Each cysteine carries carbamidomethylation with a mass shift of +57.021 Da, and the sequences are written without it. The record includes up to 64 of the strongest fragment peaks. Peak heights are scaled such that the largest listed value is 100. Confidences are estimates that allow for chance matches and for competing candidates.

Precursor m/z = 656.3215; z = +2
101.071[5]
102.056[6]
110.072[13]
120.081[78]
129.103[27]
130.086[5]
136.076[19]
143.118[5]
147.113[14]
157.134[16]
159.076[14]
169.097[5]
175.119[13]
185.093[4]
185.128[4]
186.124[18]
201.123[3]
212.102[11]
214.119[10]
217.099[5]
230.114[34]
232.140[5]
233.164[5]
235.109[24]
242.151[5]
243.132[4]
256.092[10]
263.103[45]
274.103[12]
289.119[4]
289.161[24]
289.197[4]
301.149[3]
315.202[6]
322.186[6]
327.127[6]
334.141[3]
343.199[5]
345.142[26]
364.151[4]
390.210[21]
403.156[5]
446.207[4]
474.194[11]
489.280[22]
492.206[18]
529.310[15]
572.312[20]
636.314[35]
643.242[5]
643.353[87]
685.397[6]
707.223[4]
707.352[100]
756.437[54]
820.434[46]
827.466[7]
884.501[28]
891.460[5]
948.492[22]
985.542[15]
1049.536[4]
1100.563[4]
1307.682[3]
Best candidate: FDTGAIAM(ox)VTGGR (confidence 99%)
Mods: oxidation on M8
Chemical formula: C55H90N16O19S
Calculated mass: 1310.6289 Da
Mass error: -0.3 ppm
Intensity explained: 79%
Observed mass: 1310.628 Da
Stretches of unproven order: F1-D2
Fragment matches:
- 175.119: y1 +R
- 232.140: y2 +G
- 289.161: y3 +G
- 390.210: y4 +T
- 489.280: y5 +V
- 636.314: y6 +M(ox)
- 707.352: y7 +A
- 820.434: y8 +I
- 891.460: y9 +A
- 948.492: y10 +G
- 1049.536: y11 +T
- 263.103: b2 +FD
- 364.151: b3 +T
- 492.206: b5 +GA
- 572.312: y6-CH4SO
- 643.353: y7-CH4SO
- 756.437: y8-CH4SO
- 884.501: y10-CH4SO
- 985.542: y11-CH4SO
- 1100.563: y12-CH4SO
- 403.156: b4-H2O
- 474.194: b5-H2O
- 235.109: a2
- 157.134: AI-CO internal
- 159.076: TG internal
- 185.128: AI internal
- 201.123: VT internal
- 212.102: TGA-H2O internal
- 230.114: TGA internal
- 242.151: GAI internal
- 256.092: DTG-H2O internal
- 274.103: DTG internal
- 343.199: TGAI internal
- 345.142: DTGA internal
- 120.081: imm(F)

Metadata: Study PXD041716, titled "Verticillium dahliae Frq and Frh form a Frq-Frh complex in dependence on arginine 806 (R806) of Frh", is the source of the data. The sample derives from Verticillium dahliae JR2. Experimental condition: strain: JR2; material: mycelium; medium: simulated xylem medium; time: 2 days; extract: GFP pull-down eluate. Protease for the digest: trypsin. These spectra were measured on Q Exactive HF. Fragment peaks have been charge-reduced to 1+ wherever their charge could be determined.